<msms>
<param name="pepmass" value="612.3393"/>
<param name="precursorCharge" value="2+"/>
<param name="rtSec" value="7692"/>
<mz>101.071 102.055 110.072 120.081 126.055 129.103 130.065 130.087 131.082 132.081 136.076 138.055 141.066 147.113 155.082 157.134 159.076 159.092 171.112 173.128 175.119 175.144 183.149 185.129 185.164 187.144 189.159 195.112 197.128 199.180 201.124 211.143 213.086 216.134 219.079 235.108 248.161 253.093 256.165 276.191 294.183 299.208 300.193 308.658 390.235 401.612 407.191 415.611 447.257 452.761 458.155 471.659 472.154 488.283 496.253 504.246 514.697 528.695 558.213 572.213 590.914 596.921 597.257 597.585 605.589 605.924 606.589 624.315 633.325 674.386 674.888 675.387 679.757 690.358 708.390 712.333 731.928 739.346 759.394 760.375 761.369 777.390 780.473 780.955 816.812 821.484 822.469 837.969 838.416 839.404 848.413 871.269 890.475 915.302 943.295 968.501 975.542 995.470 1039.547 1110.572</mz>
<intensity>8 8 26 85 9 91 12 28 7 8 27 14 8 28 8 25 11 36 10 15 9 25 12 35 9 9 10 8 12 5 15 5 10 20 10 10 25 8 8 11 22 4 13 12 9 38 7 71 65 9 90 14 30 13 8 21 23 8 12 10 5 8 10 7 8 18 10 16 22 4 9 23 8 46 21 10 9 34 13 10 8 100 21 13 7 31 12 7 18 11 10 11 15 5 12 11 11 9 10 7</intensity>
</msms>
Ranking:
1) LAAM(+15.99)LDTVVFK [highly likely]
Calculated mass: 1222.6631 Da | Neutral mass: 1222.664 Da | Cleavage: one end was not made by the enzyme
Peaks accounted for: y1 +K (147.113) | y2 +F (294.183) | y6 (708.390) | y7 +L (821.484) | y8 +M(+15.99) (968.501) | y9 +A (1039.547) | y10 +A (1110.572) | b2 +LA (185.129) | b3 +A (256.165) | y1-H2O (129.103) | y1-NH3 (130.087) | a2 (157.134) | immonium F (120.081)

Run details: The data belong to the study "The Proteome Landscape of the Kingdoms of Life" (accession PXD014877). Recorded for this sample: organism: Gallus gallus; fraction: high-pH fraction 7. Enzymatic digestion was performed using trypsin. Which instrument and fragmentation? Q Exactive and HCD.